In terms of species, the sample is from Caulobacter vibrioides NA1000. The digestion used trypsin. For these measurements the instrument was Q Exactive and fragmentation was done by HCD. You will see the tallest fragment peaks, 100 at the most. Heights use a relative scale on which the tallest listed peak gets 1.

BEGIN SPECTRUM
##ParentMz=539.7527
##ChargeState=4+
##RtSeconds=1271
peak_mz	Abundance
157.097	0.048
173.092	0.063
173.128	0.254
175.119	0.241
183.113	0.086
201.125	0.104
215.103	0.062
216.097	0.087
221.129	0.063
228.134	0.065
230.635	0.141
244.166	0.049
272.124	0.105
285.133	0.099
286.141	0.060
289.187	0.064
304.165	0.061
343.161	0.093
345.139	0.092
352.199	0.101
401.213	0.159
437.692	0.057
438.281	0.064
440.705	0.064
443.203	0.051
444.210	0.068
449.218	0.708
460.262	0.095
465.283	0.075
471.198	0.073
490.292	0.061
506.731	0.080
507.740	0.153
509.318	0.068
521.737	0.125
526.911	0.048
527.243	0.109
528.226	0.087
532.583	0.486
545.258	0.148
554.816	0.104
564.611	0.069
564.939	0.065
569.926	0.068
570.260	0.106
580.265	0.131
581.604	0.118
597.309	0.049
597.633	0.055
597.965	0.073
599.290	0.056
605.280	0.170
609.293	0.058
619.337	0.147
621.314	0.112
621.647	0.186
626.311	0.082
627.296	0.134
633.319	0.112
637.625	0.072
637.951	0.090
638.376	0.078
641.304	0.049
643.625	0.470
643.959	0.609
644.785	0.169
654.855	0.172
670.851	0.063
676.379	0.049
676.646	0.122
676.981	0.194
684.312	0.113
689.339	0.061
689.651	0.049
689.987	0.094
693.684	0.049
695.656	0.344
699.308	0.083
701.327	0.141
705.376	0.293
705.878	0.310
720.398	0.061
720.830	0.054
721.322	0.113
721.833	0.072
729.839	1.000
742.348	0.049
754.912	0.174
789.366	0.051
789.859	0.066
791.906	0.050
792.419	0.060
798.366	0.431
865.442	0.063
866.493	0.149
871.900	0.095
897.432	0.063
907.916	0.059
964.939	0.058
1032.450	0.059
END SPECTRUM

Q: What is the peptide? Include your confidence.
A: {"AGVDAFHGLEFDGGAHDRER": "very high, 99%"}

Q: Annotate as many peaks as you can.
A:
175.12  y1
304.17  y2
460.26  y3
230.64  y3++
897.43  y8
449.22  y8++
506.73  y9++
580.27  y10++
644.79  y11++
701.33  y12++
729.84  y13++
798.37  y14++
532.58  y14+++
871.90  y15++
581.60  y15+++
605.28  y16+++
964.94  y17++
643.63  y17+++
676.65  y18+++
507.74  y18++++
695.66  y19+++
228.13  b3
343.16  b4
440.71  y8-NH3++
720.83  y13-H2O++
721.32  y13-NH3++
789.37  y14-H2O++
789.86  y14-NH3++
157.10  internal-GV
215.10  internal-VD
272.12  internal-GVD
285.13  internal-FH
286.14  internal-VDA
471.20  internal-DAFH
643.96  y17+++ isotope
676.98  y18+++ isotope